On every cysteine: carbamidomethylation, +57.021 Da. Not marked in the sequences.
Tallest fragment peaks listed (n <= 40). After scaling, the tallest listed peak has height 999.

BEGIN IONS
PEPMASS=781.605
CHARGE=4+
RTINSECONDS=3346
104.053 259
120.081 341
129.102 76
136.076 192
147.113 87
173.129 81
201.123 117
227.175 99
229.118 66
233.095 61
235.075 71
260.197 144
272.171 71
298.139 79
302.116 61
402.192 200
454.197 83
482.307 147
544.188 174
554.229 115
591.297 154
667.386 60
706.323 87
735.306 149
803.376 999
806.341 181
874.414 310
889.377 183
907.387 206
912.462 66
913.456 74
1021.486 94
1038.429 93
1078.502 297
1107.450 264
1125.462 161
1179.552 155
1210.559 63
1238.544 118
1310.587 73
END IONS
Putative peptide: YRGDQDATMSILDISM[+15.9949]MTGFAPDTDDLK 85%; alternatively YRGDQDATMSILDISMM[+15.9949]TGFAPDTDDLK 10%
The peaks do not settle the modification site.
PTMs: oxidation on M16; Molecular formula: C131H207N33O49S3; Share of listed intensity explained: 90%; Cleavages seen: 16 of 27; Protein: Complement C3 (C3, P01024); Measured neutral mass: 3122.391 Da
Matched peaks, taking the likeliest candidate:
104.053 → Imm-M
120.081 → Imm-F
129.102 → y1-18
136.076 → Imm-Y
147.113 → y1
173.129 → SI-28 internal
201.123 → SI internal
227.175 → IL internal
229.118 → LD internal
233.095 → TM internal
235.075 → SM[+15.9949] internal
260.197 → y2
402.192 → y7(2+)
454.197 → b8(2+)
544.188 → PDTDD internal
554.229 → b10-18(2+)
591.297 → y5
706.323 → y6
735.306 → b6
803.376 → y7
806.341 → b7
874.414 → y8
889.377 → b8-18
907.387 → b8
1021.486 → y9
1038.429 → b9
1078.502 → y10
1107.450 → b10-18
1125.462 → b10
1179.552 → y11
1238.544 → b11
1310.587 → y12

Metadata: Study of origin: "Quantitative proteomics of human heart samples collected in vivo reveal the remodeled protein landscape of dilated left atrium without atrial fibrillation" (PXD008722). The sample was taken from Homo sapiens. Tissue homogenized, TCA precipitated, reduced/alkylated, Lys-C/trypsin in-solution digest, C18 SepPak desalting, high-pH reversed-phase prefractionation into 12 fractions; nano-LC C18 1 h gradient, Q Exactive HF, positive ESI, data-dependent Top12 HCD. Sample details: material: right atrium biopsy; clinical group: mitral valve regurgitation; fraction: 10. The protease used was trypsin. Fragmentation = HCD.